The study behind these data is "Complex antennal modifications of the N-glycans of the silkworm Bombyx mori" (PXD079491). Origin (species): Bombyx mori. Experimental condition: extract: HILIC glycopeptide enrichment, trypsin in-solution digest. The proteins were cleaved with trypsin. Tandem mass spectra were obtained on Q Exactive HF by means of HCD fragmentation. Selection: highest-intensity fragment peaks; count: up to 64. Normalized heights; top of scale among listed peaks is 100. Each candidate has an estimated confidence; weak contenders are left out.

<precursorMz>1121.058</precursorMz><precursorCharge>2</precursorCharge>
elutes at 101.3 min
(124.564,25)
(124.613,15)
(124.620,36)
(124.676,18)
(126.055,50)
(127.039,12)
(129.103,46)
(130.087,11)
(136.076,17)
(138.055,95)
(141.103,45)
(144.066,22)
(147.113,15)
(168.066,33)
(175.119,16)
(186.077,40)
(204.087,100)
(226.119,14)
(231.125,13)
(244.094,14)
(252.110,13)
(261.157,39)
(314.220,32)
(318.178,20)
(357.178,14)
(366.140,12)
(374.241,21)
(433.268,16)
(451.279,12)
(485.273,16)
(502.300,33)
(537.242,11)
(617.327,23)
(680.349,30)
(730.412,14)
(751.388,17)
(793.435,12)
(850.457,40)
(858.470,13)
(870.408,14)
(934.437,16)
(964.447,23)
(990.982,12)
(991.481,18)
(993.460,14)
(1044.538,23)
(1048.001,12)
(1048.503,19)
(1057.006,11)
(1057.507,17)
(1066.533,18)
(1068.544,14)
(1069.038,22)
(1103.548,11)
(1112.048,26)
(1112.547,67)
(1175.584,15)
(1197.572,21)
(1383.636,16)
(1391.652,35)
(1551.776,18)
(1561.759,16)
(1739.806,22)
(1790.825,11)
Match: KK(cam)HNDAVSEMGEQLDQLNK 0.55; else KKH(cam)NDAVSEMGEQLDQLNK 0.15
Observed mass: 2240.101 Da
Assigned peaks (top candidate):
(124.564,25) ?
(124.613,15) ?
(124.620,36) ?
(124.676,18) ?
(126.055,50) ?
(127.039,12) ?
(129.103,46) y1-18
(130.087,11) y1-17
(136.076,17) ?
(138.055,95) ?
(141.103,45) ?
(144.066,22) ?
(147.113,15) y1
(168.066,33) ?
(175.119,16) ?
(186.077,40) ?
(204.087,100) ?
(226.119,14) ?
(231.125,13) ?
(244.094,14) internal DQ
(252.110,13) internal HN
(261.157,39) y2
(314.220,32) b2
(318.178,20) ?
(357.178,14) internal QLD
(366.140,12) ?
(374.241,21) y3
(433.268,16) b3-18
(451.279,12) b3
(485.273,16) y4-17
(502.300,33) y4
(537.242,11) ?
(617.327,23) y5
(680.349,30) b5
(730.412,14) y6
(751.388,17) b6
(793.435,12) ?
(850.457,40) b7
(858.470,13) y7
(870.408,14) b15^2
(934.437,16) b16^2
(964.447,23) y17^2
(990.982,12) b17^2
(991.481,18) b17^2 13C
(993.460,14) ?
(1044.538,23) y9
(1048.001,12) b18^2
(1048.503,19) b18^2 13C
(1057.006,11) y18^2
(1057.507,17) y18^2 13C
(1066.533,18) b9
(1068.544,14) ?
(1069.038,22) ?
(1103.548,11) ?
(1112.048,26) p-18^2
(1112.547,67) p-17^2
(1175.584,15) y10
(1197.572,21) b10
(1383.636,16) b12
(1391.652,35) y12
(1551.776,18) ?
(1561.759,16) y14
(1739.806,22) b15
(1790.825,11) y16